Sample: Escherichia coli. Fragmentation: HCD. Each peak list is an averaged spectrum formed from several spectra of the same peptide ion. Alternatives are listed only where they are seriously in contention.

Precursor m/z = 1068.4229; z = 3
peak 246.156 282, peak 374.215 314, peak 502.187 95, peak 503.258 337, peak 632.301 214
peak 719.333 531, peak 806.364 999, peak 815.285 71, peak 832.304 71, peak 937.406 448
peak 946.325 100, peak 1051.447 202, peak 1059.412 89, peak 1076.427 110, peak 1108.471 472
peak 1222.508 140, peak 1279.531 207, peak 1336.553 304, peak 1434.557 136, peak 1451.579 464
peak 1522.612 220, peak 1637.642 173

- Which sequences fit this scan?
  NASNDGSEGMLGAGTGM[+15.9949]DAN[+0.9840]GGNGNMSSEEQAR (0.90); alternatively NASNDGSEGM[+15.9949]LGAGTGMDAN[+0.9840]GGNGNMSSEEQAR (0.10)
Same sequence; the site is what is uncertain.

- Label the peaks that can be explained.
  246.156	y2
374.215	y3
503.258	y4
632.301	y5
719.333	y6
806.364	y7
937.406	y8
1051.447	y9
1108.471	y10
1222.508	y11
1279.531	y12
1336.553	y13
1451.579	y14
1522.612	y15
1637.642	y16
502.187	b5
832.304	b9
1076.427	b11
1434.557	y14-NH3
815.285	b9-NH3
946.325	b10-NH3
1059.412	b11-NH3